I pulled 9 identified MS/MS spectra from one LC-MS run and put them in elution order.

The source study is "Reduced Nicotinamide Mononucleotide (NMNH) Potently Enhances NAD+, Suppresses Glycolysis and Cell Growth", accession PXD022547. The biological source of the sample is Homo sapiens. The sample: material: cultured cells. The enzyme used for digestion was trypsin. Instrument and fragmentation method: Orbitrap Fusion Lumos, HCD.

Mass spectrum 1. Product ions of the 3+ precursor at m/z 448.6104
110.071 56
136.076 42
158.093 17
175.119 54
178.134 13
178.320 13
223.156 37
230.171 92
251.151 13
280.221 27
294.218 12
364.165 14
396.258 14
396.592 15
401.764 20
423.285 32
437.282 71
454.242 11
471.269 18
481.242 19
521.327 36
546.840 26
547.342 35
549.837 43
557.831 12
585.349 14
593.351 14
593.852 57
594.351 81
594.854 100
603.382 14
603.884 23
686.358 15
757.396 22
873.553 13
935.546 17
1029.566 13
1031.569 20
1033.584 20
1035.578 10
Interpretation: [TMT6plex]-K[TMT6plex]ASGAPAGAR, 0.99
Explained peaks:
110.071 56 ?
136.076 42 ?
158.093 17 y1-NH3
175.119 54 y1
178.134 13 ?
178.320 13 ?
223.156 37 ?
230.171 92 tag ion
251.151 13 ?
280.221 27 ?
294.218 12 b1^2+
364.165 14 ?
396.258 14 ?
396.592 15 ?
401.764 20 b4^2+
423.285 32 ?
437.282 71 b5^2+
454.242 11 y5-NH3
471.269 18 y5
481.242 19 ?
521.327 36 b7^2+
546.840 26 ?
547.342 35 ?
549.837 43 b8^2+
557.831 12 ?
585.349 14 ?
593.351 14 ?
593.852 57 ?
594.351 81 ?
594.854 100 ?
603.382 14 ?
603.884 23 ?
686.358 15 y8
757.396 22 y9
873.553 13 b5
935.546 17 ?
1029.566 13 ?
1031.569 20 ?
1033.584 20 ?
1035.578 10 ?

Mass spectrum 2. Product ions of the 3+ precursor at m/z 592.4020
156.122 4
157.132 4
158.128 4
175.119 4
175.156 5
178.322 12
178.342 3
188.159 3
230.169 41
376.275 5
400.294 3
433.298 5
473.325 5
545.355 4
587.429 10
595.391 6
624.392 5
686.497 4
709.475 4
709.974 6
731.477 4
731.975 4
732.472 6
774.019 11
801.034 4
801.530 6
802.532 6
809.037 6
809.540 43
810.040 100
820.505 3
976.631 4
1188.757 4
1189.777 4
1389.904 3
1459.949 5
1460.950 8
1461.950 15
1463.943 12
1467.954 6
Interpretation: [TMT6plex]-K[TMT6plex]VLGEK[TMT6plex]GK[TMT6plex], 0.90
Explained peaks:
156.122 4 ?
157.132 4 ?
158.128 4 ?
175.119 4 ?
175.156 5 ?
178.322 12 ?
178.342 3 ?
188.159 3 ?
230.169 41 tag ion
376.275 5 y1
400.294 3 b3^2+
433.298 5 y2
473.325 5 ?
545.355 4 y6^2+
587.429 10 b1
595.391 6 ?
624.392 5 ?
686.497 4 b2
709.475 4 ?
709.974 6 ?
731.477 4 ?
731.975 4 ?
732.472 6 ?
774.019 11 ?
801.034 4 ?
801.530 6 ?
802.532 6 ?
809.037 6 ?
809.540 43 ?
810.040 100 ?
820.505 3 ?
976.631 4 ?
1188.757 4 ?
1189.777 4 ?
1389.904 3 ?
1459.949 5 ?
1460.950 8 ?
1461.950 15 ?
1463.943 12 ?
1467.954 6 ?

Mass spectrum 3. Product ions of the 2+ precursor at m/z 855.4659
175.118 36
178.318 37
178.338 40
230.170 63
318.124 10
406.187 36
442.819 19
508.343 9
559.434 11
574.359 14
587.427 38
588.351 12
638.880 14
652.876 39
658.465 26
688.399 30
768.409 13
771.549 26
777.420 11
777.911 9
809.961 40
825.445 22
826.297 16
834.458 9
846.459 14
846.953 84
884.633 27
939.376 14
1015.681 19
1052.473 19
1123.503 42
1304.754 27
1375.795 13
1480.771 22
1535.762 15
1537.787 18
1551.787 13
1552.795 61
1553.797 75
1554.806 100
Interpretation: [TMT6plex]-K[TMT6plex]ALLMC[Carbamidomethyl]EAC[Carbamidomethyl]R, 0.99
Explained peaks:
175.118 36 y1
178.318 37 ?
178.338 40 ?
230.170 63 tag ion
318.124 10 y2-NH3
406.187 36 y3
442.819 19 ?
508.343 9 b5^2+
559.434 11 a1
574.359 14 ?
587.427 38 b1
588.351 12 b6^2+
638.880 14 ?
652.876 39 b7^2+
658.465 26 b2
688.399 30 b8^2+
768.409 13 b9^2+
771.549 26 b3
777.420 11 ?
777.911 9 ?
809.961 40 ?
825.445 22 ?
826.297 16 y6
834.458 9 ?
846.459 14 prec-H2O^2+
846.953 84 prec-NH3^2+
884.633 27 b4
939.376 14 y7
1015.681 19 b5
1052.473 19 y8
1123.503 42 y9
1304.754 27 b7
1375.795 13 b8
1480.771 22 ?
1535.762 15 ?
1537.787 18 ?
1551.787 13 ?
1552.795 61 ?
1553.797 75 ?
1554.806 100 ?

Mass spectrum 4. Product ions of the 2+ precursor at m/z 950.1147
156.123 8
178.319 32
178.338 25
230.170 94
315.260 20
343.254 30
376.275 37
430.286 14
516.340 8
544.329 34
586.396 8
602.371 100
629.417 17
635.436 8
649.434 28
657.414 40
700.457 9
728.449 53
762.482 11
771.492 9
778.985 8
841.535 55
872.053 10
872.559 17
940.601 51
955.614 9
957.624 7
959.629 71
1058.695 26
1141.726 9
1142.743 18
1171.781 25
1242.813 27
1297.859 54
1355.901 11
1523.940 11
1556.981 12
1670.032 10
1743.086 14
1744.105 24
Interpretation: [TMT6plex]-LSNLALVK[TMT6plex]PEK[TMT6plex], 0.99
Explained peaks:
156.123 8 ?
178.319 32 ?
178.338 25 ?
230.170 94 tag ion
315.260 20 a1
343.254 30 b1
376.275 37 y1
430.286 14 b2
516.340 8 ?
544.329 34 b3
586.396 8 y6^2+
602.371 100 y3
629.417 17 a4
635.436 8 ?
649.434 28 b8^2+
657.414 40 b4
700.457 9 a5
728.449 53 b5
762.482 11 b10^2+
771.492 9 ?
778.985 8 y10^2+
841.535 55 b6
872.053 10 ?
872.559 17 ?
940.601 51 b7
955.614 9 ?
957.624 7 ?
959.629 71 y4
1058.695 26 y5
1141.726 9 ?
1142.743 18 ?
1171.781 25 y6
1242.813 27 y7
1297.859 54 b8
1355.901 11 y8
1523.940 11 ?
1556.981 12 y10
1670.032 10 ?
1743.086 14 ?
1744.105 24 ?

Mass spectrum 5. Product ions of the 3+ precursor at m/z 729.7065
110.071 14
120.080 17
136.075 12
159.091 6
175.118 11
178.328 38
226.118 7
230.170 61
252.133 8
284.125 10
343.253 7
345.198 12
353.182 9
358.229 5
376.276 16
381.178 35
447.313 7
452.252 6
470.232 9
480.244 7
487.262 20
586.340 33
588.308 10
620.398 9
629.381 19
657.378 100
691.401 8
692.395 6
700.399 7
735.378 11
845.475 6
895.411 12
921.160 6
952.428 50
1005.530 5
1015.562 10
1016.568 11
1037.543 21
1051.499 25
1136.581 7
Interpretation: [TMT6plex]-DLAGAPPGEVVGC[Carbamidomethyl]FTPQSR, 0.99
Explained peaks:
110.071 14 ?
120.080 17 imm. F
136.075 12 ?
159.091 6 ?
175.118 11 y1
178.328 38 ?
226.118 7 int(PQ)
230.170 61 tag ion
252.133 8 int(PPG)
284.125 10 int(PGE)
343.253 7 ?
345.198 12 b1
353.182 9 ?
358.229 5 ?
376.276 16 ?
381.178 35 int(PPGE)
447.313 7 ?
452.252 6 ?
470.232 9 y4-NH3
480.244 7 int(PPGEV)
487.262 20 y4
586.340 33 b4
588.308 10 y5
620.398 9 ?
629.381 19 a5
657.378 100 b5
691.401 8 ?
692.395 6 ?
700.399 7 ?
735.378 11 y6
845.475 6 ?
895.411 12 y7
921.160 6 ?
952.428 50 y8
1005.530 5 ?
1015.562 10 ?
1016.568 11 ?
1037.543 21 b9
1051.499 25 y9
1136.581 7 ?

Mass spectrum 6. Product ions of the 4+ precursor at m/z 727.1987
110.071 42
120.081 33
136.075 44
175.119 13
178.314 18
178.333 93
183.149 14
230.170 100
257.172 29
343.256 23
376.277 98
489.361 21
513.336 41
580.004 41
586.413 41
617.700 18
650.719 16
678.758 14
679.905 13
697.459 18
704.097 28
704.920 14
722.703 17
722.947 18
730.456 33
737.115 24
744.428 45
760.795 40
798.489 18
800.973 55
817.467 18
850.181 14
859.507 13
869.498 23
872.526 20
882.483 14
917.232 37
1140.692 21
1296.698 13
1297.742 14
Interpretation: [TMT6plex]-ILSTIDRELLK[TMT6plex]PNASVALHK[TMT6plex], 0.90
Explained peaks:
110.071 42 imm. H
120.081 33 ?
136.075 44 ?
175.119 13 ?
178.314 18 ?
178.333 93 ?
183.149 14 ?
230.170 100 tag ion
257.172 29 y2^2+
343.256 23 b1
376.277 98 y1
489.361 21 ?
513.336 41 y2
580.004 41 ?
586.413 41 ?
617.700 18 ?
650.719 16 ?
678.758 14 y14^3+
679.905 13 ?
697.459 18 y4
704.097 28 b15^3+
704.920 14 ?
722.703 17 prec-H2O^4+
722.947 18 prec-NH3^4+
730.456 33 ?
737.115 24 b16^3+
744.428 45 ?
760.795 40 b17^3+
798.489 18 b18^3+
800.973 55 ?
817.467 18 ?
850.181 14 ?
859.507 13 ?
869.498 23 ?
872.526 20 b6
882.483 14 ?
917.232 37 ?
1140.692 21 b17^2+
1296.698 13 ?
1297.742 14 ?

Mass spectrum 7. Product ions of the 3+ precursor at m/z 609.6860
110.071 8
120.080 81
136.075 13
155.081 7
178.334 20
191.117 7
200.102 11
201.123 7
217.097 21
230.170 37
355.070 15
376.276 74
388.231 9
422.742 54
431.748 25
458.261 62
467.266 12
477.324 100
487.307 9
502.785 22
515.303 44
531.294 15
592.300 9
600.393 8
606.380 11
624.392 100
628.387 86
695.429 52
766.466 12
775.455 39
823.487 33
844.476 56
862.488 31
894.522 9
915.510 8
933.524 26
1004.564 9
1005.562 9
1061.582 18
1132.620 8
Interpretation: [TMT6plex]-VGEIFSAAGAAFTK[TMT6plex], 0.99
Explained peaks:
110.071 8 ?
120.080 81 imm. F
136.075 13 ?
155.081 7 ?
178.334 20 ?
191.117 7 ?
200.102 11 int(AAG)
201.123 7 ?
217.097 21 ?
230.170 37 tag ion
355.070 15 ?
376.276 74 y1
388.231 9 ?
422.742 54 ?
431.748 25 ?
458.261 62 ?
467.266 12 ?
477.324 100 y2
487.307 9 a3
502.785 22 ?
515.303 44 b3
531.294 15 ?
592.300 9 ?
600.393 8 a4
606.380 11 y3-H2O
624.392 100 y3
628.387 86 b4
695.429 52 y4
766.466 12 y5
775.455 39 b5
823.487 33 y6
844.476 56 b6-H2O
862.488 31 b6
894.522 9 y7
915.510 8 b7-H2O
933.524 26 b7
1004.564 9 b8
1005.562 9 b8 isotope
1061.582 18 b9
1132.620 8 b10

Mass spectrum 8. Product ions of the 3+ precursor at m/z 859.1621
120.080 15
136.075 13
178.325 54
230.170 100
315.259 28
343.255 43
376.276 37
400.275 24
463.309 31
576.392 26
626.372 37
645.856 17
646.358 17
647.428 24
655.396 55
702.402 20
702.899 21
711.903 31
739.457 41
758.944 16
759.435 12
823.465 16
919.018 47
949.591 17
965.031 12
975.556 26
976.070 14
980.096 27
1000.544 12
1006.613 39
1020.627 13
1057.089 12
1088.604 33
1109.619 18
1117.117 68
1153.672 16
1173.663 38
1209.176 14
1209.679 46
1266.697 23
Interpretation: [TMT6plex]-LGPEIPLAMDRFPYVALSK[TMT6plex], 0.99
Explained peaks:
120.080 15 imm. F
136.075 13 imm. Y
178.325 54 ?
230.170 100 tag ion
315.259 28 a1
343.255 43 b1
376.276 37 y1
400.275 24 b2
463.309 31 y2
576.392 26 y3
626.372 37 b4
645.856 17 ?
646.358 17 ?
647.428 24 y4
655.396 55 y9^2+
702.402 20 ?
702.899 21 b11-H2O^2+
711.903 31 b11^2+
739.457 41 b5
758.944 16 ?
759.435 12 ?
823.465 16 ?
919.018 47 y14^2+
949.591 17 b7
965.031 12 b15^2+
975.556 26 y15^2+
976.070 14 ?
980.096 27 ?
1000.544 12 b16^2+
1006.613 39 y7
1020.627 13 b8
1057.089 12 b17^2+
1088.604 33 y17^2+
1109.619 18 ?
1117.117 68 y18^2+
1153.672 16 y8
1173.663 38 ?
1209.176 14 ?
1209.679 46 ?
1266.697 23 b10

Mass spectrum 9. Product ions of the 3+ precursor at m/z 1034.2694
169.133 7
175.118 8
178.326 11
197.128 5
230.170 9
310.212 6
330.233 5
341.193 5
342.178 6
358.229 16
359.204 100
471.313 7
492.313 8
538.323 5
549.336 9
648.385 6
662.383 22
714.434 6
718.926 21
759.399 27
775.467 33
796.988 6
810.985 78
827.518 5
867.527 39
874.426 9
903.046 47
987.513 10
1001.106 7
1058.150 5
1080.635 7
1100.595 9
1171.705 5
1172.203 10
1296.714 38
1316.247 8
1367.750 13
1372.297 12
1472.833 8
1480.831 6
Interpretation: [TMT6plex]-QIGSVIRNPEILAIAPVLLDALTDPSR, 0.99
Explained peaks:
169.133 7 int(PV-CO)
175.118 8 y1
178.326 11 ?
197.128 5 int(PV)
230.170 9 tag ion
310.212 6 int(PVL)
330.233 5 a1
341.193 5 y3-H2O
342.178 6 y3-NH3
358.229 16 b1
359.204 100 y3
471.313 7 b2
492.313 8 b7^2+
538.323 5 int(PVLLD)
549.336 9 b8^2+
648.385 6 ?
662.383 22 b10^2+
714.434 6 b5
718.926 21 b11^2+
759.399 27 y7
775.467 33 b12^2+
796.988 6 ?
810.985 78 b13^2+
827.518 5 b6
867.527 39 b14^2+
874.426 9 y8
903.046 47 b15^2+
987.513 10 y9
1001.106 7 b17^2+
1058.150 5 ?
1080.635 7 b8-NH3
1100.595 9 y10
1171.705 5 b20^2+
1172.203 10 b20^2+ isotope
1296.714 38 y12
1316.247 8 ?
1367.750 13 y13
1372.297 12 y26^2+
1472.833 8 ?
1480.831 6 y14